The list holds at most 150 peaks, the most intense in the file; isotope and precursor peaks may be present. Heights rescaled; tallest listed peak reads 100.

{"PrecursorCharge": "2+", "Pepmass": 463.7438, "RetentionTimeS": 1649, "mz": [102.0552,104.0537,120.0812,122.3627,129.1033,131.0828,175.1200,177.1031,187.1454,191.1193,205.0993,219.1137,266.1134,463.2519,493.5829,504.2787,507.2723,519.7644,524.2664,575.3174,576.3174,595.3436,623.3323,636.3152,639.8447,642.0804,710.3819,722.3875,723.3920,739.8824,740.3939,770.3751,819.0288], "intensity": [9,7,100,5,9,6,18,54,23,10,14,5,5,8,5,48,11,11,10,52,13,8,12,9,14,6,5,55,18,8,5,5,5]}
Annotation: 175.12 -> y1 +R | 504.28 -> y4 +SLE | 575.32 -> y5 +A | 722.39 -> y6 +F | 205.10 -> b2 +GF | 177.10 -> a2 | 191.12 -> int(FA-CO) | 219.11 -> int(FA) | 102.06 -> immonium E | 120.08 -> immonium F | 576.32 -> y5 isotope | 723.39 -> y6 isotope
Proposed peptide: GFFASLER, probability 99%
Calculated monoisotopic mass: 925.4658 Da
Mass error: +7.8 ppm
Intensity explained: 69%
Cleavages seen: 4 of 7
Protein match: 3'-5' exonuclease DinG (dinG, A0A8S0XBF6)
Location: 182-189
Species: Acididesulfobacillus acetoxydans
Precursor neutral mass: 925.473 Da
Order not fixed by the main ion series: G1-F2, S5-E7

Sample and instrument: Organism(s): Acididesulfobacillus acetoxydans. Experimental condition: strain: DSM 29876; material: cells; medium: anoxic basal medium with glycerol and yeast extract; time: mid-exponential phase; treatment: nitrate as electron acceptor (20 mM nitrate). Digested with trypsin. The instrument in this experiment was Orbitrap Exploris 480; ions were fragmented by HCD.